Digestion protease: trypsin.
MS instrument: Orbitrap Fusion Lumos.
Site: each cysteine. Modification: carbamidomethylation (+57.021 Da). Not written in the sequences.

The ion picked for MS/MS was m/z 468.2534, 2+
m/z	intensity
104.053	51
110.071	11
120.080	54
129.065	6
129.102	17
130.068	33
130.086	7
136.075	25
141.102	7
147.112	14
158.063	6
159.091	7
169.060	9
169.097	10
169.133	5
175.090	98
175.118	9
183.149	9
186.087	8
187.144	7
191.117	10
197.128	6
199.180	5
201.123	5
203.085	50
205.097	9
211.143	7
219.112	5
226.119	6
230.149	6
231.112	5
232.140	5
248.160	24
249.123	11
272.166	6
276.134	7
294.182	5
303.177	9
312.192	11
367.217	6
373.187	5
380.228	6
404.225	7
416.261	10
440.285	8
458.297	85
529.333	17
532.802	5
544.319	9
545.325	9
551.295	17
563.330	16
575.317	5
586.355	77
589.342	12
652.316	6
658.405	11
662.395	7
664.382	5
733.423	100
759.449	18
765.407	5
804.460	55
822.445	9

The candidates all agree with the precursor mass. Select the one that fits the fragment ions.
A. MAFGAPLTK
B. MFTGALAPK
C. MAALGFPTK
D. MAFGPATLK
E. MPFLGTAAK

MAFGAPLTK, labeled A.

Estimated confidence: almost certain
Labelled peaks:
733.423: y7
175.090: a2
458.297: y4
586.355: y6
804.460: y8
120.080: immonium F
104.053: immonium M
203.085: b2
248.160: y2
529.333: y5
129.102: y1-18
147.112: y1
312.192: int PLT
191.117: int AF-28
169.097: int AP
205.097: int FG
183.149: int PL-28
440.285: y4-18
130.086: y1-17
211.143: int PL
276.134: int AFG
141.102: int AP-28
226.119: int GAP
367.217: y7^2+
230.149: y2-18
129.065: int GA
294.182: int PLT-18
373.187: int FGAP
219.112: int AF